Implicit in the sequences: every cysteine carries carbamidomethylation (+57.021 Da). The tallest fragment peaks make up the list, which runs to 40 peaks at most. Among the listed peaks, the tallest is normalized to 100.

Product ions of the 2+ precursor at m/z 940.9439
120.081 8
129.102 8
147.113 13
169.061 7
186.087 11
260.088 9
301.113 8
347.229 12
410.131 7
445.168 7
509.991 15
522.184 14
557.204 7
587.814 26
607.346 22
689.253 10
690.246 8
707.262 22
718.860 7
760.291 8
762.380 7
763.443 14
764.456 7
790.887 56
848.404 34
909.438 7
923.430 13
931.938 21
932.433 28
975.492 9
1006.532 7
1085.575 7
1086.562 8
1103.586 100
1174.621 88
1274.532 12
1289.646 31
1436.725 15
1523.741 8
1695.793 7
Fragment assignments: 147.11 y1, 347.23 y3, 607.35 y5, 763.44 y6, 1006.53 y8, 1103.59 y9, 1174.62 y10, 587.81 y10^2, 1289.65 y11, 1436.73 y12, 718.86 y12^2, 1523.74 y13, 762.38 y13^2, 790.89 y14^2, 1695.79 y15, 848.40 y15^2, 186.09 b2, 301.11 b3, 445.17 b5, 707.26 b7, 1274.53 b12, 129.10 y1-H2O, 1085.58 y9-H2O, 1086.56 y9-NH3, 169.06 b2-NH3, 689.25 b7-H2O, 760.29 b8-H2O, 931.94 p-H2O^2, 932.43 p-NH3^2, 260.09 int. N[Deamidated]GS, 120.08 F immonium
Ranked matches:
1) GQN[Deamidated]GSFDAPNERPYSLK: almost certain
Modified residues: deamidation on N3
Monoisotopic mass: 1879.8701 Da
Bond coverage: 12 of 16
Source protein: CD83 antigen (CD83, Q01151)
Species: Homo sapiens
Precursor neutral mass: 1879.873 Da
Stretches of unproven order: G1-Q2, N10-E11, P13-Y14, S15-L16

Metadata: Sample from Homo sapiens. Digest: trypsin. Dissociation method: HCD.